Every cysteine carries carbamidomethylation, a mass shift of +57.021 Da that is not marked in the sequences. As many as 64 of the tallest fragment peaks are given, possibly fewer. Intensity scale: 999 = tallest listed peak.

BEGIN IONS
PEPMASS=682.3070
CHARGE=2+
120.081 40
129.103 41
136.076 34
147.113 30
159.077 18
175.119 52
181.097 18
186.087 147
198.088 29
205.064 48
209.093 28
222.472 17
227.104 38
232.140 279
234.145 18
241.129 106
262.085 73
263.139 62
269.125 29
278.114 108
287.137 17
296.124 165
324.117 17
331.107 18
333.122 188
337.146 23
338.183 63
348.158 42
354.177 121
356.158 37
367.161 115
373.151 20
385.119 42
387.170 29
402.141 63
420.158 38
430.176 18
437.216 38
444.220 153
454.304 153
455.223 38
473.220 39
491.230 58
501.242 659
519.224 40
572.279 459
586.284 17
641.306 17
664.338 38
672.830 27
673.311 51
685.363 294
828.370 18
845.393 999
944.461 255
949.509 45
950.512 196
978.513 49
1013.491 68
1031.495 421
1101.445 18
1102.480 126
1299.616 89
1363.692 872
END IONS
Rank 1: AGGM[+15.9949]SVCLAGPDGR (99%)
Mods: oxidation on M4
Molecular formula: C53H90N18O20S2
Calculated mass: 1362.6020 Da
Backbone bonds with an ion: 10 of 13
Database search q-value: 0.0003
Residues whose order the peaks leave open: A1-G3, P11-D12
What each peak is:
175.119,y(1)
186.087,b(3)
205.064,int(GM[+15.9949])
232.140,y(2)
262.085,int(GGM[+15.9949])
269.125,b(4)-CH4SO
333.122,b(4)
356.158,b(5)-CH4SO
402.141,b(5)-H2O
420.158,b(5)
444.220,y(4)
455.223,b(6)-CH4SO
491.230,a(6)
501.242,y(5)
519.224,b(6)
572.279,y(6)
685.363,y(7)
828.370,y(8)-NH3
845.393,y(8)
944.461,y(9)
1013.491,y(10)-H2O
1031.495,y(10)

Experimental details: The biological material was derived from Arabidopsis thaliana. Experimental condition: strain: Col-0; material: root; treatment: biotin 150 µM, 1 h; extract: streptavidin pull-down of biotinylated proteins. Proteolytic enzyme: trypsin. Which instrument? Q Exactive HF. Processing: isotope clusters collapsed and converted to charge 1; other peaks left as measured.